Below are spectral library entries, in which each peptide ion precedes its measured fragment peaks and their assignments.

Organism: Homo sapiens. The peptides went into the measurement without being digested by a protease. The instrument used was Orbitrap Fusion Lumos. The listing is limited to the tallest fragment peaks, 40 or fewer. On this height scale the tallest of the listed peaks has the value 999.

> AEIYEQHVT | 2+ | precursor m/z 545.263
-----
102.055 101 y1-H2O
110.072 79 immonium H
129.103 461
136.076 139 immonium Y
155.082 100
173.093 430 a2
178.151 74
201.088 817 b2
213.124 53
237.136 54 internal-HV
249.161 113 internal-IY-CO
277.156 45 internal-IY
314.172 143 b3
356.194 183 y3
395.169 63 internal-EQH
466.243 54 y4-H2O
467.227 51 y4-NH3
473.293 51
484.254 110 y4
494.238 75 internal-EQHV
501.971 51
530.238 67
539.646 43
558.233 166 internal-YEQH
595.285 68 y5-H2O
613.297 316 y5
629.307 96
657.302 383
671.318 162
770.386 249
772.422 120
776.360 999 y6
871.493 79
889.445 687 y7
900.445 46
1003.602 89
1151.709 106
1279.805 282
1416.865 92
1503.895 59
-----
Confidence: 99%

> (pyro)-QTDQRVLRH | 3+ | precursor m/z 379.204
-----
110.072 147 immonium H
140.071 357
156.077 195 y1
167.082 82
175.120 40
185.093 241 a2
195.077 147 b2-H2O
213.088 91 b2
288.204 74
312.179 96 y2
387.273 54
400.195 40 internal-DQR
425.264 198 y3
524.333 146 y4
543.374 173
612.276 159 b5
636.397 75
653.424 98
654.408 525
663.408 62 y5-NH3
671.435 680
680.434 210 y5
707.434 44
751.424 64
769.436 110
774.441 168
786.462 639
791.466 999 y6-NH3
808.493 912 y6
844.493 59
869.494 61
887.509 128
888.483 60
906.494 308 y7-NH3
923.520 774 y7
980.532 70 b8
998.542 53
1007.544 61 y8-NH3
1024.568 184 y8
1135.602 96 parent
-----
Confidence: 99%